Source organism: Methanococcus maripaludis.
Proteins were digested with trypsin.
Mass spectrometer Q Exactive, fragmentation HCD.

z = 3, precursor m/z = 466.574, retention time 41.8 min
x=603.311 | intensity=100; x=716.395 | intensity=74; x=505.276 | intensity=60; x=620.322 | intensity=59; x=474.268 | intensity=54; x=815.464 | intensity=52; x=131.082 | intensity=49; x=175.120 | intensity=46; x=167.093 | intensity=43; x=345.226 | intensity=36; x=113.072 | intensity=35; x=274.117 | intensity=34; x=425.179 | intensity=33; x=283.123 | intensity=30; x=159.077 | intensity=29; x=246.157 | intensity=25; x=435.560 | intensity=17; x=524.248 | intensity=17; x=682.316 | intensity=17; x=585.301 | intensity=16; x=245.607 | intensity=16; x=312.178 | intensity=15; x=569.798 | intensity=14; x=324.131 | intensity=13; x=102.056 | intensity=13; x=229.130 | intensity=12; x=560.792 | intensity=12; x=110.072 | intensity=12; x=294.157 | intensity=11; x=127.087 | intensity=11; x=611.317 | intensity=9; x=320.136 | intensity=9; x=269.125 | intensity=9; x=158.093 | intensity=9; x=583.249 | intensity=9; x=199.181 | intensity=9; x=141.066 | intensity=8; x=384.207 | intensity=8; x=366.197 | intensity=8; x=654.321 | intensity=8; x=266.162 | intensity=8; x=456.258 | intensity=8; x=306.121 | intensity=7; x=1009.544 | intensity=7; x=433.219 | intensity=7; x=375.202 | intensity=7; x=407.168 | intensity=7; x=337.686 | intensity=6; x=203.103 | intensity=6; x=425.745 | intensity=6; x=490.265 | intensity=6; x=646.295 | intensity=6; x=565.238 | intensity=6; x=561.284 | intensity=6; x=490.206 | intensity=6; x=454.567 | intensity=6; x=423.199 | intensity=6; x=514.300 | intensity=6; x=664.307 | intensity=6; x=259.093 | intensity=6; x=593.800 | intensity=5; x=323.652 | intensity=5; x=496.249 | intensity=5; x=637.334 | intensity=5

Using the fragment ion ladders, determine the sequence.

The 3+ precursor at m/z 466.574 corresponds to a neutral mass of 1396.700 Da.

y ions, from the C-terminus, starting at water plus a proton (19.018):
y1 175.120: +156.102 = R
y2 246.157: +71.037 = A
y3 345.226: +99.069 = V
y4 474.268: +129.042 = E
y5 603.311: +129.043 = E
y6 716.395: +113.084 = L/I
y7 815.464: +99.069 = V
y8 1009.544: +194.080 = H(+57.02)
Last y ion to MH+: 388.16 = a gap (residues unknown)

b ladder (N-terminus first), start = proton (1.007):
b2 159.077: +158.070 = a gap (could be A + S, or G + T, in either order)
b(n) 583.249: +424.172 = a gap (residues unknown)
b(n) 682.316: +99.067 = V

Joining the ladders at b 159.077 and y 1009.544: 230.09 = a gap (could be E + T, or M + V, in either order)

The steps fix [gap 158.070][gap 230.09]H[Carbamidomethyl]VLEEVAR, where a mass stands for residues that they leave open. Mass does not tell L from I, so L stands for either.

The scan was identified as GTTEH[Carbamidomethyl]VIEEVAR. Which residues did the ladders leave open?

Gap 158.070 -> GT (158.069)
Gap 230.09 -> TE (230.090)
The whole peptide comes to 1396.695 Da, against 1396.700 measured.

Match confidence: 90%
Interpreted peaks: 102.06 imm E; 110.07 imm H; 131.08 a2+; 141.07 b2-H2O+; 158.09 y1-NH3+; 159.08 b2+; 175.12 y1+; 203.10 int. TT; 229.13 y2-NH3+; 246.16 y2+; 259.09 int. EE; 266.16 int. H[Carbamidomethyl]V-CO; 283.12 b5-H2O++; 294.16 int. H[Carbamidomethyl]V; 306.12 int. EH[Carbamidomethyl]-H2O; 324.13 int. EH[Carbamidomethyl]; 345.23 y3+; 407.17 int. TEH[Carbamidomethyl]-H2O; 423.20 int. EH[Carbamidomethyl]V; 425.18 int. TEH[Carbamidomethyl]; 456.26 y4-H2O+; 474.27 y4+; 505.28 y8++; 524.25 int. TEH[Carbamidomethyl]V; 560.79 y9-H2O++; 561.28 y9-NH3++; 565.24 b5-H2O+; 569.80 y9++; 583.25 b5+; 585.30 y5-H2O+; 603.31 y5+; 611.32 y10-H2O++; 620.32 y10++; 654.32 a6+; 664.31 b6-H2O+; 682.32 b6+; 716.40 y6+; 815.46 y7+; 1009.54 y8+